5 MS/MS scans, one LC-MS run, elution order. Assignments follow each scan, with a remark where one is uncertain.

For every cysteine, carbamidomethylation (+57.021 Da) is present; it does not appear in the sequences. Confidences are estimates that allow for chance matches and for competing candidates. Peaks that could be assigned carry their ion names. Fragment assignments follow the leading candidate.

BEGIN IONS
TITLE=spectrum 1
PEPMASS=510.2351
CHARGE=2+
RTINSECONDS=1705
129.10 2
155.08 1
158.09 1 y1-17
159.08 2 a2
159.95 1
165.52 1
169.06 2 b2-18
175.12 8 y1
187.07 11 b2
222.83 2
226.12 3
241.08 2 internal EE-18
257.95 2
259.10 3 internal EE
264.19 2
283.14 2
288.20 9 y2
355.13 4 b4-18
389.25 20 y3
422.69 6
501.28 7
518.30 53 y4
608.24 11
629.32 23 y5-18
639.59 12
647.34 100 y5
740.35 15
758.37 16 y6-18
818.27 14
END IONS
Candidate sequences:
#1 EGGEEETLR: 99%

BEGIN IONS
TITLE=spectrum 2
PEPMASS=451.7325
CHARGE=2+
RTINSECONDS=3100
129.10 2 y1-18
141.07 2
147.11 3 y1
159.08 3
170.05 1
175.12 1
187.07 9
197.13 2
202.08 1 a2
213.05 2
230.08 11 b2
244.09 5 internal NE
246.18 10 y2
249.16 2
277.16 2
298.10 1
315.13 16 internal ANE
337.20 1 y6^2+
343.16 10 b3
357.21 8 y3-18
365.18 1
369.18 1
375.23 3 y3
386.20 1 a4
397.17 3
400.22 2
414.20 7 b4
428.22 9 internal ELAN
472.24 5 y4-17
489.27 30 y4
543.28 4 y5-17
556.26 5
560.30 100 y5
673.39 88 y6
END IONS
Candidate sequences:
#1 (carb)-GELANEVK: 85%

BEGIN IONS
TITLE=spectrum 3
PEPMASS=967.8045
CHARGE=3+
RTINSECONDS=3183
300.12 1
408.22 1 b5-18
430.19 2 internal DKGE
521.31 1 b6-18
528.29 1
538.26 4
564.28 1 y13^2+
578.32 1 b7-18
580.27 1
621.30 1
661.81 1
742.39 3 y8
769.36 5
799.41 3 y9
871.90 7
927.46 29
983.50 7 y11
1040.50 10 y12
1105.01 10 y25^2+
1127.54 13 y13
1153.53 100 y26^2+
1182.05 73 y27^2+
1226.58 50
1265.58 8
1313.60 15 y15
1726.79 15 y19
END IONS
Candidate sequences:
#1 GLTGPIGPP(ox)GP(ox)AGAP(ox)GDKGESGPSGP(ox)AGPTGAR: 15%
#2 GLTGPIGPP(ox)GP(ox)AGAP(ox)GDKGESGPSGPAGP(ox)TGAR: 15%

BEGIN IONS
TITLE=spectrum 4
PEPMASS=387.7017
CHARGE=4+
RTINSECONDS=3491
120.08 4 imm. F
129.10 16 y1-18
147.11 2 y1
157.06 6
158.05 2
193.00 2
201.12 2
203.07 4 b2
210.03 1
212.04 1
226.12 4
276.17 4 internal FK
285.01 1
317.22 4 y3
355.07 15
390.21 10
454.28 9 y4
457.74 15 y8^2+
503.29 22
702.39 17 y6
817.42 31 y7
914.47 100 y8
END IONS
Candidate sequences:
#1 SDGVFKPDTFHGLK: 99%

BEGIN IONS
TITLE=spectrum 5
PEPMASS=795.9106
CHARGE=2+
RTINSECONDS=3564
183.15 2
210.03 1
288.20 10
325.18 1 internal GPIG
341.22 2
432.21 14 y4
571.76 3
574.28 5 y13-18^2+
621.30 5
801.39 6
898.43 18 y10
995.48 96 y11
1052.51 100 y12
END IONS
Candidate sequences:
#1 GLTGPIGPP(ox)GPAGAP(ox)GDK: 30%
#2 GLTGPIGPPGP(ox)AGAP(ox)GDK: 10%

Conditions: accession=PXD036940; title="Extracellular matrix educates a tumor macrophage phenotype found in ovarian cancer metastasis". The sample derives from Homo sapiens. Decellularized tissue sections; ECM enriched, solubilized in 8 M urea, reduced, alkylated, Lys-C and trypsin digested; label-free nanoUPLC-MS/MS (Orbitrap), Mascot search. Experimental condition: clinical group: ovarian cancer metastasis; extract: ECM enrichment, urea solubilization, trypsin digest. Digested with trypsin. The mass spectrometer used for acquisition was Q Exactive.